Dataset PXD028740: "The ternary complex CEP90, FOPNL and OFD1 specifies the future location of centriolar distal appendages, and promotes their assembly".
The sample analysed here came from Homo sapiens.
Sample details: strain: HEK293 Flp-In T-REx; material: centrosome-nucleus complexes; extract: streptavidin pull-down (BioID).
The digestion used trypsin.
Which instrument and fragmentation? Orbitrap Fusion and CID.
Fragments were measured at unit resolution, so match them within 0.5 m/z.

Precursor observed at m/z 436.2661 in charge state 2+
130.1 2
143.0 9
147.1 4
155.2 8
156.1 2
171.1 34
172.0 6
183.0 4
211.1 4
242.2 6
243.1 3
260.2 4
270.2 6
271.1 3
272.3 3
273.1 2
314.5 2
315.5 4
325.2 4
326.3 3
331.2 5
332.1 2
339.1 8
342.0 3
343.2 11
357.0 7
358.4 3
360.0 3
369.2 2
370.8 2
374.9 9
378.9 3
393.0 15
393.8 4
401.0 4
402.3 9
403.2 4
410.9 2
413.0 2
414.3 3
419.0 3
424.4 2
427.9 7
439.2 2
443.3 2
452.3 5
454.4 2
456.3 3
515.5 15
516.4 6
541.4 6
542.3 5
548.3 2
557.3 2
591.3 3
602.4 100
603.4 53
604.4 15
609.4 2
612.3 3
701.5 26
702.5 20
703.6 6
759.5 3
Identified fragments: 147.1 = y1 +K | 260.2 = y2 +L | 612.3 = b6 | 130.1 = y1-NH3 | 242.2 = y2-H2O
Candidate: DSKPIALK
Conf.: 0.75
Competing matches: VLGSSALPK, 0.20
The fragments do not clearly separate these candidates.